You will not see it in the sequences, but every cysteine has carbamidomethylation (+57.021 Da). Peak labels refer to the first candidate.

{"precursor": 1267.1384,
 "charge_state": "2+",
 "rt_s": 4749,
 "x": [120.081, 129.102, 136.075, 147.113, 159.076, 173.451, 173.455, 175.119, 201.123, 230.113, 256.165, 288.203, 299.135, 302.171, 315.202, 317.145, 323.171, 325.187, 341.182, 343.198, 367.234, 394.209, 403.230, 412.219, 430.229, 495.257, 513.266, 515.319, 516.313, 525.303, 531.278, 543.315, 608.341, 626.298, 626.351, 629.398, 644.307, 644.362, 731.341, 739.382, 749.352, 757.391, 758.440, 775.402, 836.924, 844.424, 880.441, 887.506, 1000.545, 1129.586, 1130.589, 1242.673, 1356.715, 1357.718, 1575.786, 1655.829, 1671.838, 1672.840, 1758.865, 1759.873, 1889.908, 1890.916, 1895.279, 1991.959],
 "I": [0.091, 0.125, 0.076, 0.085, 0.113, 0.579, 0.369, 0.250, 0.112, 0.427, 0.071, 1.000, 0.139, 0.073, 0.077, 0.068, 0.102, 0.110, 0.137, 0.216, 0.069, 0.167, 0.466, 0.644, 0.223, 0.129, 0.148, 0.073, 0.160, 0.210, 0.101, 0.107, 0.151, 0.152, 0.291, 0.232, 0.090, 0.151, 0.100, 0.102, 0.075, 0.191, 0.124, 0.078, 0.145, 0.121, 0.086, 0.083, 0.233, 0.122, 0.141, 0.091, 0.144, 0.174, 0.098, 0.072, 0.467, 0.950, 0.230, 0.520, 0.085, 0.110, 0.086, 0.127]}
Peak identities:
175.12 y1
288.20 y2
403.23 y3
516.31 y4
629.40 y5
758.44 y6
1000.55 y8
1129.59 y9
1242.67 y10
1356.72 y11
1671.84 y14
1758.87 y15
1889.91 y16
159.08 b2
230.11 b3
343.20 b4
430.23 b5
543.32 b6
644.36 b7
775.40 b8
325.19 b4-H2O
412.22 b5-H2O
525.30 b6-H2O
626.35 b7-H2O
757.39 b8-H2O
844.42 b9-H2O
315.20 a4
515.32 a6
201.12 internal-LS
256.17 internal-AAL
302.17 internal-SLT
1130.59 y9 iso1
1357.72 y11 iso1
1890.92 y16 iso1
Candidates, best first:
* SAALSLTMSPSMNLENQELIDLR | 99%
Chemical formula: C106H181N29O38S2; Cleavages seen: 18 of 22; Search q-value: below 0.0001; Measured neutral mass: 2532.262 Da; Residues the ladder does not order: S1-A2, P10-M12, N16-Q17

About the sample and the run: Organisms in this study: Sulfurospirillum multivorans and Sulfurospirillum cavolei NBRC 109482. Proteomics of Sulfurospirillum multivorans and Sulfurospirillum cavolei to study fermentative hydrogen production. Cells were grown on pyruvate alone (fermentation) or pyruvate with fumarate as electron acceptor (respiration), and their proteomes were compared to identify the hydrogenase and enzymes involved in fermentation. Sample conditions: material: cells; extract: crude extract, short SDS gel cleanup. Enzymatic digestion was performed using trypsin. Acquisition: HCD on Orbitrap Fusion.